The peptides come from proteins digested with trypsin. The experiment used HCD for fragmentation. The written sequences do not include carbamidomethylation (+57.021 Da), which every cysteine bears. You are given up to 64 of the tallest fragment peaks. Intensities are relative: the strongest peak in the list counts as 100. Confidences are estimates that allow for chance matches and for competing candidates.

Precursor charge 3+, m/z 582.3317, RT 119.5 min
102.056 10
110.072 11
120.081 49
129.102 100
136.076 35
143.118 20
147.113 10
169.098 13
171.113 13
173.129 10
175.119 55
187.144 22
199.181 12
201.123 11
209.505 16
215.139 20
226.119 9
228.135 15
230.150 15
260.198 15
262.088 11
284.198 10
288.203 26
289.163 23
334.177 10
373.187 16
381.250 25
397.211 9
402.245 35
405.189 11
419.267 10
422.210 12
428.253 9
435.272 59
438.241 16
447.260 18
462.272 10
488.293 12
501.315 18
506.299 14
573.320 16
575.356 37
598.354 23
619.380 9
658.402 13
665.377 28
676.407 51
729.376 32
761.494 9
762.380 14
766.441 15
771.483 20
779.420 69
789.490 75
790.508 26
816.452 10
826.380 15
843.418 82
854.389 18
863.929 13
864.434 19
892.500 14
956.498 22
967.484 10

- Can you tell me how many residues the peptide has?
  Peptide length = 14 residues.

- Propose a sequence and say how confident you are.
  ITKYLGIINM(+15.99)FFIR
Certainty: high

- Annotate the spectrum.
  imm. F = 120.081; imm. Y = 136.076; int(LG-CO) = 143.118; int(LG) = 171.113; y1 = 175.119; a2 = 187.144; b2 = 215.139; int(IN) = 228.135; int(TK) = 230.150; int(NM(+15.99)) = 262.088; int(LGI) = 284.198; y2 = 288.203; int(YLG) = 334.177; y6++ = 422.210; y3 = 435.272; int(YLGI) = 447.260; int(KYLG) = 462.272; b4 = 506.299; b10-H2O++ = 573.320; b5 = 619.380; y5-CH4SO = 665.377; b6 = 676.407; y5 = 729.376; a7 = 761.494; b7-H2O = 771.483; y6-CH4SO = 779.420; b7 = 789.490; y13++ = 816.452; y6 = 843.418; y7-CH4SO = 892.500; y7 = 956.498